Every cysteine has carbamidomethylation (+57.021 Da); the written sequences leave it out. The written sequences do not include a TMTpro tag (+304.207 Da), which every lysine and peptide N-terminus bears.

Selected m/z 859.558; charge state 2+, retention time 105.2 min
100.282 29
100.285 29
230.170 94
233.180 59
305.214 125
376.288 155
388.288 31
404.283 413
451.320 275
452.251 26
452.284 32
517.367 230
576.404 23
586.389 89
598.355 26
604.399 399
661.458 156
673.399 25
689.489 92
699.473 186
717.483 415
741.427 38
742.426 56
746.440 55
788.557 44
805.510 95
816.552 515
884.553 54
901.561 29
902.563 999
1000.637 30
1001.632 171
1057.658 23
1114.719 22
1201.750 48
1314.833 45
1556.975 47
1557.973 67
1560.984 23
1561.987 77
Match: VLSIVPSGPLK, 99%
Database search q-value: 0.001
Termini: one end was not made by the enzyme
Stretches of unproven order: P9-L10
Matched peaks: 305.21 -> cleaved tag, 376.29 -> a1, 404.28 -> b1, 451.32 -> y1, 452.25 -> int. PSGPL, 517.37 -> b2, 576.40 -> a3, 586.39 -> b3-18, 604.40 -> b3, 661.46 -> y3, 689.49 -> a4, 699.47 -> b4-18, 717.48 -> b4, 788.56 -> a5, 805.51 -> y5, 816.55 -> b5, 884.55 -> y6-18, 902.56 -> y6, 1000.64 -> b7, 1001.63 -> y7, 1057.66 -> b8, 1114.72 -> y8, 1201.75 -> y9, 1314.83 -> y10

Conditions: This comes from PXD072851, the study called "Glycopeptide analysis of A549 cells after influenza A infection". Sample details: organism: Homo sapiens; influenza A virus; strain: A549; material: cells; fraction: F14. Protease: trypsin. Precursor fragmentation: HCD.